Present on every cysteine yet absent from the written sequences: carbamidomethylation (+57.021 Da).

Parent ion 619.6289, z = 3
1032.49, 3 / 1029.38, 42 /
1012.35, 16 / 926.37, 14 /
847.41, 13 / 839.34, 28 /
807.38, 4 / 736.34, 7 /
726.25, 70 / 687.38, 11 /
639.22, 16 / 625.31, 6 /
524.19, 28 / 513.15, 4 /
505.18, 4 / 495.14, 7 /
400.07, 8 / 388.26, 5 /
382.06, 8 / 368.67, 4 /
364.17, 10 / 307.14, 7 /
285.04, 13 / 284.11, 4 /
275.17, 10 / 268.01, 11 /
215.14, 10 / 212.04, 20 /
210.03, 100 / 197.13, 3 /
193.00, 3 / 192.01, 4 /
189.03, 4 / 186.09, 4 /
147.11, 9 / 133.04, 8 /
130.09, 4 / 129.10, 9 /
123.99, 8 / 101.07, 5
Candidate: EIVHM(ox)QAGQCGNQIGAK, high
Modifications: oxidation on M5; Molecular formula: C75H125N25O26S2; Bonds covered: 6 of 16; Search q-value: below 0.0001; Stretches of unproven order: E1-A7, G8-Q9, G11-Q13, G15-A16
Fragment annotation:
imm. Q: 101.07
y1-18: 129.10
y1-17: 130.09
imm. C(cam): 133.04
y1: 147.11
a2: 215.14
y3: 275.17
b6-18^2: 368.67
y4: 388.26
y7: 687.38
b6-18: 736.34
b7-18: 807.38
y8: 847.41
y10: 1032.49

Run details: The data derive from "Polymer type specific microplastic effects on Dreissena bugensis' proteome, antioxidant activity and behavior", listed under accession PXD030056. Organism(s): Dreissena rostriformis bugensis. Recorded for this sample: material: digestive gland. The protease used was trypsin. Spectrometer: Q Exactive HF-X.